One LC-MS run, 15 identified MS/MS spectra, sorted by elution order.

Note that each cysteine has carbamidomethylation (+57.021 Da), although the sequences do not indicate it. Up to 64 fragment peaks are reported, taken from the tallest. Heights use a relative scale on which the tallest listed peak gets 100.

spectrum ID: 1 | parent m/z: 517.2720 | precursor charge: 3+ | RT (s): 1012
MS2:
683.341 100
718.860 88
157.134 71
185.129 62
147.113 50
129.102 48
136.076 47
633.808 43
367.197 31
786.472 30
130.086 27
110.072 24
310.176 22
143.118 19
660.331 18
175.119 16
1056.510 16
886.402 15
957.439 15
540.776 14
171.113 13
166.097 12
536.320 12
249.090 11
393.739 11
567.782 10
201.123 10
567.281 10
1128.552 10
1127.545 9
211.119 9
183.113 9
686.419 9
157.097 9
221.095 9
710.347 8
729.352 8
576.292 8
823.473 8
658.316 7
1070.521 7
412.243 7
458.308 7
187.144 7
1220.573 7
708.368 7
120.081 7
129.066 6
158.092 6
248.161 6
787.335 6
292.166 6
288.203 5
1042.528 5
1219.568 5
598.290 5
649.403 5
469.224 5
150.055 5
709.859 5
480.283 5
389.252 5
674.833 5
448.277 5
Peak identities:
ion	m/z
y1	147.11
y2	310.18
y3	367.20
y4	480.28
y6	708.37
y9^2+	540.78
y10^2+	598.29
y11^2+	633.81
y12^2+	683.34
y13^2+	718.86
b2	185.13
b10	1070.52
y1-H2O	129.10
y1-NH3	130.09
y2-H2O	292.17
y12-NH3^2+	674.83
y13-H2O^2+	709.86
y13-NH3^2+	710.35
a2	157.13
a10	1042.53
int. AV-CO	143.12
int. AV	171.11
imm. Y	136.08
Proposed peptide: IAVADRTDNNLGYK (99%)

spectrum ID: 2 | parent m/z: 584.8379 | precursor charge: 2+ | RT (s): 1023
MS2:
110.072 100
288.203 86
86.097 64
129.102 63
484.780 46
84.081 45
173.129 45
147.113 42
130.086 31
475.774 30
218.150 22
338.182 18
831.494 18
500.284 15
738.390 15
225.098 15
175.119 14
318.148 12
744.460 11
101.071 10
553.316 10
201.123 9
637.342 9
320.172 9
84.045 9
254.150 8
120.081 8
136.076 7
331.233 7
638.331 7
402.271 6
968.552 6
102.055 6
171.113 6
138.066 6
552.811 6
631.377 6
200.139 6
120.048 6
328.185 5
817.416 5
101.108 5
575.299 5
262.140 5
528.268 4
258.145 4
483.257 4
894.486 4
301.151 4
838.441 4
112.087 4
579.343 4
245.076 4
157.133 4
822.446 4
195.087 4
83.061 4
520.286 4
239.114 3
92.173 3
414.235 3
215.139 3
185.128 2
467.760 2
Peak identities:
ion	m/z
y1	147.11
y2	218.15
y3	331.23
y4	402.27
y6	631.38
y7	744.46
y8	831.49
y9	968.55
y9^2+	484.78
b2	201.12
b3	338.18
b8	838.44
y1-H2O	129.10
y1-NH3	130.09
y2-H2O	200.14
y9-H2O^2+	475.77
b5-H2O	520.29
a2	173.13
int. AL-CO	157.13
int. AL	185.13
int. LT	215.14
int. HS	225.10
int. TQA	301.15
int. LTQA	414.24
imm. Q-NH3	84.05
imm. K-NH3	84.08
imm. L/I	86.10
imm. Q	101.07
imm. K	101.11
imm. H	110.07
Proposed peptide: TVHSLTQALAK (99%)
Likely co-fragmented peptide: LGM[+15.9949]ITHPDIR, 2+, precursor 584.81. Ions: b2 171.11, y1 175.12, y2 288.20, b3 318.15, y4 500.28, y5 637.34, y6 738.39

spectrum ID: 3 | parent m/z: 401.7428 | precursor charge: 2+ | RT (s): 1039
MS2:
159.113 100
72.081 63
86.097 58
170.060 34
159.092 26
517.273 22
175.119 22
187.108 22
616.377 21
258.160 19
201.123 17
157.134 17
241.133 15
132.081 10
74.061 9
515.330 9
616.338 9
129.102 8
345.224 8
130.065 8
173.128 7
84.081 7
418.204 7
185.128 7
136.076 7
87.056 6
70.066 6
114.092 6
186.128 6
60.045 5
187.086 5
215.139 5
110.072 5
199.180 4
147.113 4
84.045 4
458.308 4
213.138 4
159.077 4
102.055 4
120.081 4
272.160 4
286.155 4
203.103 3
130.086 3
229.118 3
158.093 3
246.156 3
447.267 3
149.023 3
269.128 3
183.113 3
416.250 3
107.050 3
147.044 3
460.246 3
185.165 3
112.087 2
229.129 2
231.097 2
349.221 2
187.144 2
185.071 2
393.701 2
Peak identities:
ion	m/z
y1	175.12
y2	246.16
y3	345.22
y4	458.31
y5	515.33
y6	616.38
b2	187.11
y1-NH3	158.09
y2-NH3	229.13
y7-H2O^2+	349.22
a1	60.05
a2	159.11
int. TG	159.08
int. VT-CO	173.13
int. VT-H2O	183.11
int. VT	201.12
int. TGL	272.16
imm. V	72.08
imm. T	74.06
imm. L/I	86.10
imm. R-NH3	112.09
Proposed peptide: SVTGLVAR (99%)

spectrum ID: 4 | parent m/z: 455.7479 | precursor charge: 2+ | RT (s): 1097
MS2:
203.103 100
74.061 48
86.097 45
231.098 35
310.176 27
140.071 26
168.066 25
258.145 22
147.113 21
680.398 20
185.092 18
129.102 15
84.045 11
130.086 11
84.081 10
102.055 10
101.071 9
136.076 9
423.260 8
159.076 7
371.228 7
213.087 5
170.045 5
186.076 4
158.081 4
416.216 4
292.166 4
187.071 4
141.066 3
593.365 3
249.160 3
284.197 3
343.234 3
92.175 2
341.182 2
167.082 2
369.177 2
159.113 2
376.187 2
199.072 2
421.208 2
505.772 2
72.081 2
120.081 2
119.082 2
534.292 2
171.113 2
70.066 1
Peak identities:
ion	m/z
y1	147.11
y2	310.18
y3	423.26
y5	593.37
y6	680.40
b2	231.10
y1-H2O	129.10
y1-NH3	130.09
y2-H2O	292.17
b2-H2O	213.09
a1	74.06
a2	203.10
int. GL	171.11
int. SGL	258.15
int. GLL	284.20
int. SGLL	371.23
imm. E-H2O	84.05
imm. K-NH3	84.08
imm. L/I	86.10
imm. E	102.06
imm. Y	136.08
Proposed peptide: TESGLLYK (99%)

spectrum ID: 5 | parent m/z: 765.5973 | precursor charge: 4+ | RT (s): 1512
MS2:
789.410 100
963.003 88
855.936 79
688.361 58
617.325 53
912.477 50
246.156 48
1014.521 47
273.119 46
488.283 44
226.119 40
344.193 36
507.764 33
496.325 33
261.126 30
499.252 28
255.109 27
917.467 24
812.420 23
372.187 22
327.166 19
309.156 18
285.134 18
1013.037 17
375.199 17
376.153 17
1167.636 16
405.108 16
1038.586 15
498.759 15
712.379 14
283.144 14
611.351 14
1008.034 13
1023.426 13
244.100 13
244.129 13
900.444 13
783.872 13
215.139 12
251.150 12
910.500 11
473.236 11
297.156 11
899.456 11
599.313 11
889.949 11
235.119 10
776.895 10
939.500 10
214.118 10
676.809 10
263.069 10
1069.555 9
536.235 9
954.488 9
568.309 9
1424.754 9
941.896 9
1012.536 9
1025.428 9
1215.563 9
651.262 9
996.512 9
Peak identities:
ion	m/z
y2	246.16
y3	375.20
y4	488.28
y5	617.33
y6	688.36
y7	789.41
y8	917.47
y9	1014.52
y9^2+	507.76
b2	261.13
b3	376.15
b15^2+	941.90
b16^2+	1023.43
y5-H2O	599.31
y8-H2O	899.46
y8-NH3	900.44
y9-H2O	996.51
y9-H2O^2+	498.76
y9-NH3^2+	499.25
int. PQT-H2O	309.16
int. PQT	327.17
int. DEC	405.11
int. KDEY	536.24
Proposed peptide: LM[+15.9949]DECIDKNM[+15.9949]IDKDEYPQTAELEAR (90%)
Likely co-fragmented peptide: GTNVTISAEGAQEKEAVDHLVK, 3+, precursor 766.06. Ions: b3 273.12, b4 372.19, b5 473.24, y4 496.33, y5 611.35, y8 910.50, y10 1167.64

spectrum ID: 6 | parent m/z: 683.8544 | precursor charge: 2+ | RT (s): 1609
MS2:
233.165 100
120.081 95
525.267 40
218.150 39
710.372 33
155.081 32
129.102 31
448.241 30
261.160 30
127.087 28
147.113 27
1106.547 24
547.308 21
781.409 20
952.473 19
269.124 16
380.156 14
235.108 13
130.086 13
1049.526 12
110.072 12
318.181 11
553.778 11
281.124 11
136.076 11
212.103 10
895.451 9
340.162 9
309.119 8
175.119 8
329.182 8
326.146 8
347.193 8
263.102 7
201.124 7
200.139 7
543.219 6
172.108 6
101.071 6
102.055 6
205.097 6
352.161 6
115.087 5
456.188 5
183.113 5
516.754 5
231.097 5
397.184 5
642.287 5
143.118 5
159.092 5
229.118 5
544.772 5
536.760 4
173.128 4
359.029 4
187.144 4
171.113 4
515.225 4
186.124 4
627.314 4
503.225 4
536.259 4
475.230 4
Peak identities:
ion	m/z
y1	147.11
y2	218.15
y3	347.19
y4	448.24
y5	547.31
y6	710.37
y7	781.41
y8	895.45
y9	952.47
y10	1049.53
y10^2+	525.27
y11	1106.55
y11^2+	553.78
y12^2+	627.31
b2	261.16
b3	318.18
y1-H2O	129.10
y1-NH3	130.09
y2-H2O	200.14
y2-NH3	201.12
y3-H2O	329.18
y10-NH3^2+	516.75
y11-H2O^2+	544.77
a2	233.17
int. GP-CO	127.09
int. GP	155.08
int. FG	205.10
int. GPG	212.10
int. TE	231.10
int. AY	235.11
int. PGN	269.12
int. GPGN	326.15
int. PGNA	340.16
int. PGNAY	503.23
imm. E	102.06
imm. F	120.08
imm. Y	136.08
Proposed peptide: IFGPGNAYVTEAK (99%)

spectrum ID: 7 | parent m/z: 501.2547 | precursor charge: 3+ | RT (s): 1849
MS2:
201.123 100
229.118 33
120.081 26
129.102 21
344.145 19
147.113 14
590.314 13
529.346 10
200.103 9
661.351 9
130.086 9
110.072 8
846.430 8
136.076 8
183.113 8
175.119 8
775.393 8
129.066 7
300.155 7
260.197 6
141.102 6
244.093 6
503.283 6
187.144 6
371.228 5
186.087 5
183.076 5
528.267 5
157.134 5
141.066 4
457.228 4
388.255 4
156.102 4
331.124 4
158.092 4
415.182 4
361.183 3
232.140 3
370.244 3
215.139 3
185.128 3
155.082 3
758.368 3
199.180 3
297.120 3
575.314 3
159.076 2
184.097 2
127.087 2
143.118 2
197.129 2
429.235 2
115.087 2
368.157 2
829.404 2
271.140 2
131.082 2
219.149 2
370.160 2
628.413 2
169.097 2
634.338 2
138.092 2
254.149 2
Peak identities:
ion	m/z
y1	147.11
y2	260.20
y3	388.26
y4	503.28
y5	590.31
y6	661.35
y7	775.39
y8	846.43
b2	229.12
b3	344.15
b4	457.23
b5	528.27
y1-H2O	129.10
y1-NH3	130.09
y3-H2O	370.24
y3-NH3	371.23
y7-NH3	758.37
y8-NH3	829.40
a2	201.12
a4	429.24
int. AS-CO	131.08
int. AS-H2O	141.07
int. LA-CO	157.13
int. AN-CO	158.09
int. AS	159.08
int. LA	185.13
int. AN	186.09
int. AQ	200.10
int. DQ	244.09
int. AQA	271.14
int. DLA	300.16
int. SDQ	331.12
Proposed peptide: DLDLAQANASDQLK (99%)

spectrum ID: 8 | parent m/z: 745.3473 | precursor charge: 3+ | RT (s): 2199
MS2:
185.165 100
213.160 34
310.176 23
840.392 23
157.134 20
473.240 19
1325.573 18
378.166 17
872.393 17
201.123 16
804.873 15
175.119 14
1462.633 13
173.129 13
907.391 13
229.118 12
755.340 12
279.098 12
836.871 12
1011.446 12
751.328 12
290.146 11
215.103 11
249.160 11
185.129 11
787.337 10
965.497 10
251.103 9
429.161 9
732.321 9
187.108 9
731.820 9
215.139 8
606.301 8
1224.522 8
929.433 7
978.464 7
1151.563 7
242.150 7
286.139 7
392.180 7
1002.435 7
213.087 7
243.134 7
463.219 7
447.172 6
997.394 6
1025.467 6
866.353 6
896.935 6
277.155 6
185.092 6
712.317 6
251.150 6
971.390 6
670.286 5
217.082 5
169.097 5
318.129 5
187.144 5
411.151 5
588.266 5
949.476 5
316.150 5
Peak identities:
ion	m/z
y2	310.18
y3	473.24
y4	588.27
y5	751.33
y6	866.35
y7	997.39
y9	1224.52
y10	1325.57
y11	1462.63
y11^2+	731.82
y16^2+	1011.45
b2	213.16
y13-H2O^2+	836.87
y16-H2O^2+	1002.44
b15-H2O^2+	872.39
a2	185.17
int. VE-CO	201.12
int. TD	217.08
int. VE	229.12
int. DY-CO	251.10
int. IH	251.15
int. DY	279.10
int. TTD	318.13
int. ETTD	447.17
y11^2+ M+1	732.32
Proposed peptide: IVETTDIHTNLMDYDYYK (99%)

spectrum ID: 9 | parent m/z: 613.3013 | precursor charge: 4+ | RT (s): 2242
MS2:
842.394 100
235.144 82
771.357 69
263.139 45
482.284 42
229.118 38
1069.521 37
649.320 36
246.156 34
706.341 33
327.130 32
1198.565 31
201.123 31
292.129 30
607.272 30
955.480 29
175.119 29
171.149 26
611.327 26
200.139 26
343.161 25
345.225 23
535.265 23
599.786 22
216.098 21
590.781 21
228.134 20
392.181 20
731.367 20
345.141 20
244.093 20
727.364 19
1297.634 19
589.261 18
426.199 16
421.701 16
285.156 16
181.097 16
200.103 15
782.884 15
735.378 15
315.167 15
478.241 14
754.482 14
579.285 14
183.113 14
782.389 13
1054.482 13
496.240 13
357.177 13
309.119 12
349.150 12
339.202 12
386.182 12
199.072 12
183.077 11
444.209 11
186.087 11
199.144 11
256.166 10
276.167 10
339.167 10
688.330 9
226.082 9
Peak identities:
ion	m/z
y1	175.12
y2	246.16
y3	345.23
y4	482.28
y5	611.33
y6	771.36
y6^2+	386.18
y7	842.39
y7^2+	421.70
y8	955.48
y8^2+	478.24
y9	1069.52
y9^2+	535.27
y9^3+	357.18
y10	1198.57
y10^2+	599.79
y11	1297.63
y11^2+	649.32
y13^2+	727.36
b2	263.14
b3	392.18
b5	607.27
b6	706.34
b9	1054.48
y10-H2O^2+	590.78
y14-H2O^2+	782.39
y14-NH3^2+	782.88
b5-H2O	589.26
b6-H2O	688.33
a2	235.14
int. VV-CO	171.15
int. QG	186.09
int. VV	199.14
int. QV-CO	200.14
int. VE-CO	201.12
int. SQ	216.10
int. EN-H2O	226.08
int. QV	228.13
int. VE	229.12
int. EN	244.09
int. GVV	256.17
int. QGV	285.16
int. YQ	292.13
int. SQV	315.17
int. ESQ-H2O	327.13
int. VEN	343.16
int. ESQ	345.14
int. YQG	349.15
int. VESQ	444.21
Proposed peptide: YVESQVYQGVVENLACEHVAR (99%)

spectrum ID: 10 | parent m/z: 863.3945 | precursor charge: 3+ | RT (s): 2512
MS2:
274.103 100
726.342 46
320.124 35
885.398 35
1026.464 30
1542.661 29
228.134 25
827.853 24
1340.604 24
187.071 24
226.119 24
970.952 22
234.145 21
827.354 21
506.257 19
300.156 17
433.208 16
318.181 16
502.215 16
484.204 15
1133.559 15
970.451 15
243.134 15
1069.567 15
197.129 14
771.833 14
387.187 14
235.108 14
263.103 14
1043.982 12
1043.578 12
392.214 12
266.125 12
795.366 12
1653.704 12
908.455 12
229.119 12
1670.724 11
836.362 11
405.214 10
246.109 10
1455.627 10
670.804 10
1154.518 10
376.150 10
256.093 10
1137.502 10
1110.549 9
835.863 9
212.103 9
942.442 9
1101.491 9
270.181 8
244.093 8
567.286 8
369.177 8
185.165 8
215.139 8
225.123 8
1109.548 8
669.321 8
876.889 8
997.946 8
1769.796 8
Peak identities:
ion	m/z
y2	234.15
y4	392.21
y5	506.26
y6	669.32
y7	726.34
y9	1026.46
y10	1154.52
y11	1340.60
y11^2+	670.80
y12	1455.63
y13	1542.66
y13^2+	771.83
y14	1670.72
y14^2+	835.86
y15	1769.80
y15^2+	885.40
y17^2+	970.45
y18^2+	1043.98
y19^2+	1101.49
b3	274.10
b4	387.19
b5	502.22
y10-NH3	1137.50
y14-NH3	1653.70
y14-NH3^2+	827.35
y15-NH3^2+	876.89
b3-H2O	256.09
b4-H2O	369.18
b5-H2O	484.20
a3	246.11
int. GE	187.07
int. EL-CO	215.14
int. EL-H2O	225.12
int. VQ	228.13
int. LD	229.12
int. DF-CO	235.11
int. EL	243.13
int. DF	263.10
int. GIV	270.18
int. GEL	300.16
int. FGI	318.18
int. DFG	320.12
int. LDFG	433.21
y14-NH3^2+ M+1	827.85
y14^2+ M+1	836.36
y17^2+ M+1	970.95
Proposed peptide: SGELDFGIVQSDWQYHGYNGTSK (99%)

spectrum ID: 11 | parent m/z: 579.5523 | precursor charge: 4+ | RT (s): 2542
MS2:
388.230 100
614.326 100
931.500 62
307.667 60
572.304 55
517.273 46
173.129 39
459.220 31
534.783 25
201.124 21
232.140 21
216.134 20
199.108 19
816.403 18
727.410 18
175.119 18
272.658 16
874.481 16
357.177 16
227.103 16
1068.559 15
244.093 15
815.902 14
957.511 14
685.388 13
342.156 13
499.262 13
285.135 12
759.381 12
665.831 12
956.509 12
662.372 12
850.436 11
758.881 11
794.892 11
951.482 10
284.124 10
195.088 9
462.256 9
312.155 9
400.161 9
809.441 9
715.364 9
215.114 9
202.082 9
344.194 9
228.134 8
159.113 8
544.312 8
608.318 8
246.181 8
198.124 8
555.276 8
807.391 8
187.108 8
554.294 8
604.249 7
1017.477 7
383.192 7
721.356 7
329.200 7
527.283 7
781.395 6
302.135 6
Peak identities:
ion	m/z
y1	175.12
y2	232.14
y4	388.23
y5	517.27
y6	614.33
y6^2+	307.67
y7	727.41
y8	874.48
y9	931.50
y10	1068.56
y10^2+	534.78
y11^2+	608.32
y12^2+	665.83
y13^2+	715.36
y14^2+	758.88
y15^2+	815.90
b2	216.13
b3	344.19
b4	459.22
b5	572.30
b6	685.39
b13^2+	721.36
b14^2+	794.89
y2-NH3	215.11
y5-H2O	499.26
y15-NH3^2+	807.39
b2-H2O	198.12
b2-NH3	199.11
b5-H2O	554.29
b5-NH3	555.28
a5	544.31
int. SV-CO	159.11
int. SV	187.11
int. HG	195.09
int. NS	202.08
int. PE	227.10
int. LN	228.13
int. QD	244.09
int. PEG	284.12
int. FH	285.14
int. SVD	302.14
int. FHG	342.16
int. QDI	357.18
int. PEGV	383.19
int. DFH	400.16
y14^2+ M+1	759.38
y15^2+ M+1	816.40
Proposed peptide: SKQDILNSVDFHGFLPEGVGR (99%)

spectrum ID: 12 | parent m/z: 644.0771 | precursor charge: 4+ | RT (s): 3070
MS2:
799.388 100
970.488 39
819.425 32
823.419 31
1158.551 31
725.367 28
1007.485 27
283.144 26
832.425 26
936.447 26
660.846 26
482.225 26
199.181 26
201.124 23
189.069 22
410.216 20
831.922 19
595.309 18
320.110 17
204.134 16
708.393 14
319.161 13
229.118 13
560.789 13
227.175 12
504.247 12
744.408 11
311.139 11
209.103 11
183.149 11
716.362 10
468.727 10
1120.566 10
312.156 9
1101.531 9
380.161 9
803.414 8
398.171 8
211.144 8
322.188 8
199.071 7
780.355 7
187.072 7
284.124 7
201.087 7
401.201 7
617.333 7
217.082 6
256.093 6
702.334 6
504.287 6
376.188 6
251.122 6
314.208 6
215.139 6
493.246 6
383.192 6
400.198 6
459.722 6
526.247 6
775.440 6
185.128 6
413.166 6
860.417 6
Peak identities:
ion	m/z
y6	702.33
y7	799.39
y7^2+	400.20
y8	936.45
y8^2+	468.73
y9	1007.49
y9^2+	504.25
y10	1120.57
y10^2+	560.79
y11^2+	617.33
y12^2+	660.85
y13^2+	725.37
y15^2+	803.41
y16^2+	831.92
b2	311.14
b3	398.17
y8-H2O^2+	459.72
y13-H2O^2+	716.36
b3-H2O	380.16
b4-H2O	493.25
b7-H2O	780.36
a2	283.14
int. LA	185.13
int. ES-H2O	199.07
int. LI-CO	199.18
int. AE	201.09
int. SL	201.12
int. AH	209.10
int. ES	217.08
int. LI	227.18
int. VE	229.12
int. SLI	314.21
int. IAH	322.19
int. SLAE	401.20
y16^2+ M+1	832.43
Proposed peptide: YFSLAESLGGVESLIAHPGTMTHR (99%)

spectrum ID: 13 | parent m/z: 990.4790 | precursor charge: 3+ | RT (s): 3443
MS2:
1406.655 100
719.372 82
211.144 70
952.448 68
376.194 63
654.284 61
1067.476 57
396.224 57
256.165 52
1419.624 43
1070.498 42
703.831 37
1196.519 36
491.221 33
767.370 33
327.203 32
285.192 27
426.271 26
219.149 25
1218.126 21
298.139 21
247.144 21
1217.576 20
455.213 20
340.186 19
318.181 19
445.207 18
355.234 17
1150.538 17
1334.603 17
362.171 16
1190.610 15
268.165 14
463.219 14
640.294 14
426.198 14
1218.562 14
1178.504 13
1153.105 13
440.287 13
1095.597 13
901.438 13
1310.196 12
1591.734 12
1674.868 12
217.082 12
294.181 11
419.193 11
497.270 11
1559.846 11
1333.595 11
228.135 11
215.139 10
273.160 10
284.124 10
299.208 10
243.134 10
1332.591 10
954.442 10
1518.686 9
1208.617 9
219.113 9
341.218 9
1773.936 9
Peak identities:
ion	m/z
y3	376.19
y4	491.22
y5	654.28
y6	767.37
y8	952.45
y9	1067.48
y10	1196.52
y12	1406.66
y12^2+	703.83
y14	1591.73
y16^2+	901.44
b3	318.18
y10-H2O	1178.50
b11-H2O	1150.54
int. PLG	268.17
int. PLE	340.19
int. PLGQ	396.22
int. PLED	455.21
int. PLEDGQ	640.29
Proposed peptide: VAFFSTGDELTPLGQPLEDGQIYDSNR (90%)

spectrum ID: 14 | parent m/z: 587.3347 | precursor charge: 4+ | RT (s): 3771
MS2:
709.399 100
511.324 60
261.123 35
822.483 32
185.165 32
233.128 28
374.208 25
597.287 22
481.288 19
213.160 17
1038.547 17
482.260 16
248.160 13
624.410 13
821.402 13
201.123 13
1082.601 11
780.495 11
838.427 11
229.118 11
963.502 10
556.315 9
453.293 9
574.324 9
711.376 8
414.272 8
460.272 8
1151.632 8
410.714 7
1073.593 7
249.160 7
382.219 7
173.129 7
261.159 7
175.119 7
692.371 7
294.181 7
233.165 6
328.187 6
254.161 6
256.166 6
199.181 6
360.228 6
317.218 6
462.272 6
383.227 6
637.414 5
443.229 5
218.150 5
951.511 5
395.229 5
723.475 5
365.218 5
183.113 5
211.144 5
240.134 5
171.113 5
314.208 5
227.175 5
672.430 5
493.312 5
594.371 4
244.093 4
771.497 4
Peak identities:
ion	m/z
y2	248.16
y3	395.23
y4	482.26
y5	597.29
y7	838.43
y8	951.51
y9	1038.55
y10	1151.63
b2	254.16
b3	382.22
b4	481.29
b5	594.37
b6	709.40
b7	822.48
b8^2+	460.27
b9	1082.60
y7-NH3	821.40
y7-H2O^2+	410.71
b6-NH3	692.37
a4	453.29
int. LS-CO	173.13
int. LS-H2O	183.11
int. LL-CO	199.18
int. LS	201.12
int. IP	211.14
int. LL	227.18
int. LD	229.12
int. PY-CO	233.13
int. PY	261.12
int. LLS	314.21
int. VLD	328.19
int. IPY	374.21
int. PYLLS	574.32
Proposed peptide: RPQVLDIPYLLSIQLDSFTK (99%)
Likely co-fragmented peptide: VIFLTADAFGVLPPVAK, 3+, precursor 586.68. Ions: b2 213.16, y2 218.15, y3 317.22, b3 360.23, y4 414.27, y5 511.32, y6 624.41, y7 723.48, y8 780.50

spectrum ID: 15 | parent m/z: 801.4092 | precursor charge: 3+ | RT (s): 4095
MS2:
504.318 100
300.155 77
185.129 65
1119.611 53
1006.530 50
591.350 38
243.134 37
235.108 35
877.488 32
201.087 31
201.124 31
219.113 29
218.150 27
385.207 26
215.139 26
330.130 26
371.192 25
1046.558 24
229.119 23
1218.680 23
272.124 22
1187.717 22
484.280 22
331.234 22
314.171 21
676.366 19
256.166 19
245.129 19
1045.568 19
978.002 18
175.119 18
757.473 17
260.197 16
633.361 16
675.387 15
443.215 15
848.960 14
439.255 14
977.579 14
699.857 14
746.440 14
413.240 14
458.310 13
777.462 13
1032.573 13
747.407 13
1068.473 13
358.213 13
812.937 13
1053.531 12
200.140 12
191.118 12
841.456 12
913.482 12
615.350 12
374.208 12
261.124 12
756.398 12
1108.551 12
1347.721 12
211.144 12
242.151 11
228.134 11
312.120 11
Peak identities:
ion	m/z
y2	218.15
y3	331.23
y5	591.35
y9	1032.57
b2	242.15
b12	1053.53
y2-H2O	200.14
y2-NH3	201.12
Proposed peptide: LQGGAGGNDLLGWMAELQPYLAK (90%)
Likely co-fragmented peptide: LAAEVLEMIEPFIK, 2+, precursor 801.94. Ions: b2 185.13, b3 256.17, y2 260.20, b4 385.21, b5 484.28, y4 504.32, y5 633.36, y6 746.44, y7 877.49, y8 1006.53, y9 1119.61, y10 1218.68, y11 1347.72

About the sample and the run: Sample source (organism): Aliivibrio salmonicida LFI1238. Sample conditions: strain: LFI1238; medium: minimal medium with 1% beta-chitin as sole carbon source; time: mid-exponential phase. Digested with trypsin. Fragmentation by HCD; spectra measured on Q Exactive.